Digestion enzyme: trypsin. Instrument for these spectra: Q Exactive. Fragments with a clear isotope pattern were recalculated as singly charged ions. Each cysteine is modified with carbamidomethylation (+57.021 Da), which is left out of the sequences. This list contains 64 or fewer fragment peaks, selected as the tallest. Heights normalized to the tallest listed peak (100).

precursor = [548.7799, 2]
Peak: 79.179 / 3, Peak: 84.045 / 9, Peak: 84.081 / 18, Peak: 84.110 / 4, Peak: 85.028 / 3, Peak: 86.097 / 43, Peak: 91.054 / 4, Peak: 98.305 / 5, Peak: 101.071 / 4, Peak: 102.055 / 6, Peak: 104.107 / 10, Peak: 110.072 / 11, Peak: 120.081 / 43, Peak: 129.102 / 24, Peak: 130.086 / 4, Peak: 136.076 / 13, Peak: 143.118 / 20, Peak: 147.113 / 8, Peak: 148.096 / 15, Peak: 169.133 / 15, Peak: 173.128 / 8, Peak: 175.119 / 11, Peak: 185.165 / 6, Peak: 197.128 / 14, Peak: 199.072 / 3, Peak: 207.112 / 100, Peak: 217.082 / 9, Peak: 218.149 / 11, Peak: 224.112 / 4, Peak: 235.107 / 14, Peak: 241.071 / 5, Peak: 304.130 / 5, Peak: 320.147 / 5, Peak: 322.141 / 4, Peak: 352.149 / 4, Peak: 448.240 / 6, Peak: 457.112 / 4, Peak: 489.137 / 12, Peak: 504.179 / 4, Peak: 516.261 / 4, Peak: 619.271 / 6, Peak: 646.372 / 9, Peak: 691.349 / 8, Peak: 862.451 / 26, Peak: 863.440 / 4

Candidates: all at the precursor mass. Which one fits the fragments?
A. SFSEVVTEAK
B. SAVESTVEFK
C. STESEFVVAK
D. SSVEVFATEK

A. Match counts for b and y ions: 7 for A, 1 for B, 2 for C and 2 for D.

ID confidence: confident
Ion assignments:
147.11: y1
218.15: y2
448.24: y4
646.37: y6
862.45: y8
235.11: b2
322.14: b3
129.10: y1-H2O
130.09: y1-NH3
304.13: b3-H2O
207.11: a2
199.07: int SE-H2O
217.08: int SE
84.05: immonium E-H2O
84.08: immonium K-NH3
102.06: immonium E
120.08: immonium F